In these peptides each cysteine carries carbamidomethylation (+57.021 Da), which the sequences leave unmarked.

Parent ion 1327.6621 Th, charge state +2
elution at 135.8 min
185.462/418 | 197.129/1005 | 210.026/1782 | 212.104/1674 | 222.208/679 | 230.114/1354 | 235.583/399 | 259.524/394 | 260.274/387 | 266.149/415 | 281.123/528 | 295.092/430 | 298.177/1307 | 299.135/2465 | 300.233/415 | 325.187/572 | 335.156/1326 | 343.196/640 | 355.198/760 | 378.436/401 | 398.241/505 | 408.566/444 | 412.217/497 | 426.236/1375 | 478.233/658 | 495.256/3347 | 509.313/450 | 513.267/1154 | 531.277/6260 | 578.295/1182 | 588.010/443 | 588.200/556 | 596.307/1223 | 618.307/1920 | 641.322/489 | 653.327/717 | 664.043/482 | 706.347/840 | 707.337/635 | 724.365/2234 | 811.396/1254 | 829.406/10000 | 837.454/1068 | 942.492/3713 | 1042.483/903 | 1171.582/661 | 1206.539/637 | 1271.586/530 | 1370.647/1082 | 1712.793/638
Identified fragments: 335.16: y4 | 531.28: y6 +PV | 618.31: y7 +S | 829.41: y9 +PN | 942.49: y10 +L | 1171.58: y12 +TQ | 1042.48: b9 | 1271.59: b11 +TQ | 1370.65: b12 +V | 513.27: y6-H2O | 811.40: y9-H2O | 197.13: int PV | 212.10: int PN | 230.11: int TQ | 281.12: int PNS-H2O | 298.18: int PVT | 299.14: int PNS | 325.19: int LPN | 343.20: int ITQ | 355.20: int PVTG | 412.22: int LPNS | 426.24: int PVTGA | 495.26: int PNSPV | 596.31: int PNSPVT
Interpretation: FLASMQSNYTQVITQLPNSPVTGAS
Estimated confidence: strong, 90%
Competing matches: none
Modified residues: none; Chemical formula: C116H184N30O39S; Monoisotopic mass: 2653.3058 Da; Backbone bonds with an ion: 9 of 24; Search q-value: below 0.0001; From protein: Uncharacterized protein (LtaPh_3301000, A0A640KPW1); Position in protein: 156-180; Taxon: Leishmania tarentolae; Residues the ladder does not order: F1-Y9, T10-Q11, T14-Q15, P17-N18, P20-V21, T22-S25

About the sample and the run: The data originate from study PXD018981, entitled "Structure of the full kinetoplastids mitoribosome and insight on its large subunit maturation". Species listed for the study: Leishmania tarentolae and Trypanosoma cruzi cruzi. The protein sample was treated with trypsin for digestion. Instrument = Q Exactive; fragmentation = HCD.